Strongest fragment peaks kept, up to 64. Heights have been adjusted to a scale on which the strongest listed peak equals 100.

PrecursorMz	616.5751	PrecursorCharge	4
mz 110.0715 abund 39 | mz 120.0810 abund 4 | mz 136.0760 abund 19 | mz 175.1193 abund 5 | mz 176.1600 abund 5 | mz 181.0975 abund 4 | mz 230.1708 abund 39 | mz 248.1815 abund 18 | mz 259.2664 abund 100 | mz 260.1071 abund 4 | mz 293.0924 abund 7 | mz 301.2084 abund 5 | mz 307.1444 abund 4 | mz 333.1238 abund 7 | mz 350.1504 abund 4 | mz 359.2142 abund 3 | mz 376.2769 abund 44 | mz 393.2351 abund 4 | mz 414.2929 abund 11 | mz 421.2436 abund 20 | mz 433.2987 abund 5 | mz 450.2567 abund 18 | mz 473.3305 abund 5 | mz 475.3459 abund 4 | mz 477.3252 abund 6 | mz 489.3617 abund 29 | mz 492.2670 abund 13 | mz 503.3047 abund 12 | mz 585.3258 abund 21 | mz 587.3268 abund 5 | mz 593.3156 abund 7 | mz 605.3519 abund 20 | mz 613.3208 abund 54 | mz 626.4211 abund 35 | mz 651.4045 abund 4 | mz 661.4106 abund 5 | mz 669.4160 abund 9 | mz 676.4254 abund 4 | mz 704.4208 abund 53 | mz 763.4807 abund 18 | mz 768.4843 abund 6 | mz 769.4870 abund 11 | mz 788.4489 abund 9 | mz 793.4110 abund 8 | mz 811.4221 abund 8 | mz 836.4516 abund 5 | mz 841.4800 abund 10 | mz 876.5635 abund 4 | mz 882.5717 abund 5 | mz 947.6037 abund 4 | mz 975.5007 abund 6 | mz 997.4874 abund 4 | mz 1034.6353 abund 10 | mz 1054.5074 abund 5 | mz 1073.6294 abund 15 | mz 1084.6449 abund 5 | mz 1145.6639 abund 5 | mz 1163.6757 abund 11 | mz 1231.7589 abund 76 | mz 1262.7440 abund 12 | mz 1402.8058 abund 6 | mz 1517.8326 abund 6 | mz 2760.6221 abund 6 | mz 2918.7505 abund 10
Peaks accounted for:
376.2769 → y1 +K[TMT6plex]
489.3617 → y2 +I
626.4211 → y3 +H
763.4807 → y4 +H
876.5635 → y5 +L
947.6037 → y6 +A
1034.6353 → y7 +S
1163.6757 → y8 +E
1262.7440 → y9 +V
393.2351 → b1 +[TMT6plex]-Y
450.2567 → b2 +G
613.3208 → b3 +Y
811.4221 → b5 +PT
997.4874 → b7 +AD
1054.5074 → b8 +G
1145.6639 → y8-H2O
1402.8058 → y11-CH4SO
1517.8326 → y12-CH4SO
793.4110 → b5-H2O
585.3258 → a3
110.0715 → imm(H)
136.0760 → imm(Y)
230.1708 → intact tag
Putative IDs:
* [TMT6plex]-YGYPTADGM[Oxidation]VESALHHIK[TMT6plex] [0.99]
Mods: a TMT 6/10/11-plex tag on the N-terminus, oxidation on M9 and a TMT 6/10/11-plex tag on K18 | Chemical formula: C105[13C]8H173N25[15N]2O32S | Calculated monoisotopic mass: 2462.2670 Da | Cleavages seen: 15 of 17 | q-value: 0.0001 | Protein match: 4-hydroxy-3-methylbut-2-en-1-yl diphosphate synthase (flavodoxin) (ispG, P54482)

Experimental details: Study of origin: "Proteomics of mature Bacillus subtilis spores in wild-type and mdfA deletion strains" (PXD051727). Sample from Bacillus subtilis PY79. Sample conditions: strain: PY79; material: mature spores; extract: high pH reversed-phase peptide fraction; fraction: 4. Peptides were generated by digestion with trypsin. Spectra from Orbitrap Fusion.